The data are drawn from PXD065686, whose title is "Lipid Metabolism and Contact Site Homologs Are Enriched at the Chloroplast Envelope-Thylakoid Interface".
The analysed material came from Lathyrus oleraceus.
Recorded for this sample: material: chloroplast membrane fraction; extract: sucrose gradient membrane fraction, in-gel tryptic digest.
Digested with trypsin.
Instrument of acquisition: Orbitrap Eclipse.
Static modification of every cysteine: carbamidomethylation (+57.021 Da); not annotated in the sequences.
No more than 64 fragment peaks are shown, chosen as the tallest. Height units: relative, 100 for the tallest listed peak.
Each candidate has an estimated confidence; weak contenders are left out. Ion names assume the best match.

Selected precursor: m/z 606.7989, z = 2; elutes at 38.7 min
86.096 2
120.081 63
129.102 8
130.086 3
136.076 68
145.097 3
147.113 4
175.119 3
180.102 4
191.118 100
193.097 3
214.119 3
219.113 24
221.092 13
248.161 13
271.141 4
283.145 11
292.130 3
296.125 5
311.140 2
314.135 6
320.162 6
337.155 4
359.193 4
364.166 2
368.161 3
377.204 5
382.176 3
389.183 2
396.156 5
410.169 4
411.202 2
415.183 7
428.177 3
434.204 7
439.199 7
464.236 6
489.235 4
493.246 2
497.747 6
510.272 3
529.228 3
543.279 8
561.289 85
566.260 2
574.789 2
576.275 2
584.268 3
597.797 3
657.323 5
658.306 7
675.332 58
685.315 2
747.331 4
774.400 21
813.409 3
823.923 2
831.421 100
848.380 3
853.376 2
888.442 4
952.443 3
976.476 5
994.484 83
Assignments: 147.113: y1 +K; 248.161: y2 +T; 377.204: y3 +E; 464.236: y4 +S; 561.289: y5 +P; 675.332: y6 +N; 774.400: y7 +V; 831.421: y8 +G; 994.484: y9 +Y; 497.747: y9++; 219.113: b2 +AF; 382.176: b3 +Y; 439.199: b4 +G; 129.102: y1-H2O; 130.086: y1-NH3; 359.193: y3-H2O; 543.279: y5-H2O; 657.323: y6-H2O; 658.306: y6-NH3; 813.409: y8-H2O; 976.476: y9-H2O; 489.235: y9-NH3++; 364.166: b3-H2O; 191.118: a2; 411.202: a4; 597.797: precursor-H2O++; 193.097: internal YG-CO; 214.119: internal VN; 221.092: internal YG; 271.141: internal GVN; 283.145: internal FY-CO; 296.125: internal PSE-H2O; 311.140: internal FY; 314.135: internal PSE; 320.162: internal YGV; 368.161: internal FYG; 415.183: internal PSET; 428.177: internal NPSE; 434.204: internal YGVN; 120.081: imm(F); 136.076: imm(Y)
Likeliest peptide: AFYGVNPSETK, confident
Modifications: none; Molecular formula: C55H81N13O18; Theoretical neutral mass: 1211.5823 Da; Precursor error: +0.8 ppm; Protein: Allene oxide synthase (aos, Q3LI85); Protein positions: 88-98; Taxon: Pisum sativum; Measured neutral mass: 1211.583 Da; Order taken from the database: A1-F2